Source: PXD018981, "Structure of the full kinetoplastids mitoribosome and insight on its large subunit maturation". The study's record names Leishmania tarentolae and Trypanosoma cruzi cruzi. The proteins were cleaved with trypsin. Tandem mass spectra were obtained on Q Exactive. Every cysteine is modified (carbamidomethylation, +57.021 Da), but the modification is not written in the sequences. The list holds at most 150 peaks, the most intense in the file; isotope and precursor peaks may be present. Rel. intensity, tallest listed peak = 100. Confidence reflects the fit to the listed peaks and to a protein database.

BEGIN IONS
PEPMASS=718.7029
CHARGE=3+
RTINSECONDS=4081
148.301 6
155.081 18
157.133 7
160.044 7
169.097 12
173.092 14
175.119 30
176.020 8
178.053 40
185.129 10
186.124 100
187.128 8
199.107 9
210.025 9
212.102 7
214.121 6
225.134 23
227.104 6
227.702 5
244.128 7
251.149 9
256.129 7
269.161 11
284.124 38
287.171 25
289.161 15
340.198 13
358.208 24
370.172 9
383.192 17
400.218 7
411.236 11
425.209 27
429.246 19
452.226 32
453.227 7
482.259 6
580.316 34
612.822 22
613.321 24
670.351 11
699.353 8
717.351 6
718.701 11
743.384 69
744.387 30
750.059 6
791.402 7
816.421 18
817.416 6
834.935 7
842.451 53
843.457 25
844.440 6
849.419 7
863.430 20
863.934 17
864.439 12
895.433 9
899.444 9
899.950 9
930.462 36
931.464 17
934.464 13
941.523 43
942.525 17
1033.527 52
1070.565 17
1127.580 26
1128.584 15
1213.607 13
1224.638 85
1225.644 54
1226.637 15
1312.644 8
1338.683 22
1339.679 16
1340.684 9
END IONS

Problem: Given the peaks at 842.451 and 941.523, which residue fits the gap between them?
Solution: Gap: 99.072 | Match: valine (V) | Residue mass: 99.068

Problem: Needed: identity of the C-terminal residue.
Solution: R, that is, arginine.

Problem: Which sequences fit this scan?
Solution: GKTAAGSSGVNPGEVVYKYNR
Confidence: 99%
Runners-up: nothing close

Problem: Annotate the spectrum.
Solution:
mz,ion
155.081,PG internal
169.097,b2-NH3
173.092,TA internal
175.119,y1
186.124,b2
187.128,b2 iso1
212.102,NP internal
214.121,VN internal
244.128,TAA internal
269.161,b3-H2O
284.124,PGE internal
287.171,b3
289.161,y2
340.198,b4-H2O
358.208,b4
383.192,PGEV internal
411.236,b5-H2O
429.246,b5
452.226,y3
453.227,y3 iso1
482.259,PGEVV internal
580.316,y4
612.822,y10(2+)
613.321,y10(2+) iso1
718.701,p(3+)
743.384,y5
744.387,y5 iso1
791.402,y14(2+)
816.421,b10
842.451,y6
843.457,y6 iso1
863.430,y16(2+)
863.934,y16(2+) iso1
864.439,y16(2+) iso2
930.462,b11
931.464,b11 iso1
934.464,y18(2+)
941.523,y7
942.525,y7 iso1
1070.565,y8
1127.580,y9
1128.584,y9 iso1
1224.638,y10
1225.644,y10 iso1
1226.637,y10 iso2
1312.644,b15
1338.683,y11
1339.679,y11 iso1
1340.684,y11 iso2

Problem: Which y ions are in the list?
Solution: y1, y2, y3, y4, y5, y6, y7, y8, y9, y10, y11, y14, y16 and y18.

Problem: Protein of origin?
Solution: Uncharacterized protein (LtaPh_3307500, A0A640KQZ2, Leishmania tarentolae), residues 105 to 125.

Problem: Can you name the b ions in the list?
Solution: b2, b3, b4, b5, b10, b11 and b15.